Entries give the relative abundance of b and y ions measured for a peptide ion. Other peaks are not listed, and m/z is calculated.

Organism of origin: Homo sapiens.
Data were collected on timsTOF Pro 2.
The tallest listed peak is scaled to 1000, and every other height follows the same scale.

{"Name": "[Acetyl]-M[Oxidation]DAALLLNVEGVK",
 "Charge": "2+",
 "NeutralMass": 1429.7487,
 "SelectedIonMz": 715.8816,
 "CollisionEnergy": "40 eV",
 "mz": [303.203,305.080,376.117,432.245,447.154,531.314,560.238,645.357,673.323,758.441,786.407,871.525,984.609,999.518,1055.646,1126.683,1241.710,1284.650],
 "intensity": [624,309,1000,364,704,747,370,370,265,549,389,710,839,352,327,302,173,278],
 "annotation": ["y3","b2","b3","y4","b4","y5","b5","y6","b6","y7","b7","y8","y9","b9","y10","y11","y12","b12"]}

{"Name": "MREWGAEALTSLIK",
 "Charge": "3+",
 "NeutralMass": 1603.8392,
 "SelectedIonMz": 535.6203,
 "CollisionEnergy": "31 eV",
 "mz": [460.313,603.271,660.292,674.445,731.329,745.482,860.372,931.409],
 "intensity": [386,965,825,833,1000,553,921,562],
 "annotation": ["y4","b4","b5","y6","b6","y7","b7","b8"]}

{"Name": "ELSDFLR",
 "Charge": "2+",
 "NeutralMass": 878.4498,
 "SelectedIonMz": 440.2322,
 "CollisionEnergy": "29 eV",
 "mz": [288.203,435.271,550.298,592.261,637.330,750.414],
 "intensity": [325,207,505,210,1000,321],
 "annotation": ["y2","y3","y4","b5","y5","y6"]}

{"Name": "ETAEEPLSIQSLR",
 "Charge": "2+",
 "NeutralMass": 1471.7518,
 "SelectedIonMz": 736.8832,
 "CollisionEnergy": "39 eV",
 "mz": [375.235,431.177,503.294,560.220,616.378,703.410,913.547,1042.589,1171.632],
 "intensity": [451,1000,708,982,212,248,469,425,372],
 "annotation": ["y3","b4","y4","b5","y5","y6","y8","y9","y10"]}

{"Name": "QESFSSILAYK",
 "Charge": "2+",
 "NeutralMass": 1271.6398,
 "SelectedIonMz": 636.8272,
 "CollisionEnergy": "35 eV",
 "mz": [310.176,381.213,494.297,694.413,779.357,781.445,892.441,928.514,1015.546,1144.589],
 "intensity": [715,623,639,1000,446,592,185,546,392,192],
 "annotation": ["y2","y3","y4","y6","b7","y7","b8","y8","y9","y10"]}

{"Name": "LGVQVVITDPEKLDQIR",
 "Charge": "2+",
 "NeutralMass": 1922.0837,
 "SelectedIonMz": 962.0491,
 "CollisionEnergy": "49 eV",
 "mz": [288.203,398.240,416.262,497.308,596.377,709.461,901.510,925.535,998.563,1113.590,1214.638,1327.722,1426.790,1507.837,1525.858,1653.917],
 "intensity": [717,750,620,620,707,1000,402,250,500,543,511,250,500,565,652,120],
 "annotation": ["y2","b4","y3","b5","b6","b7","y7","b9","y8","y9","y10","y11","y12","b14","y13","y14"]}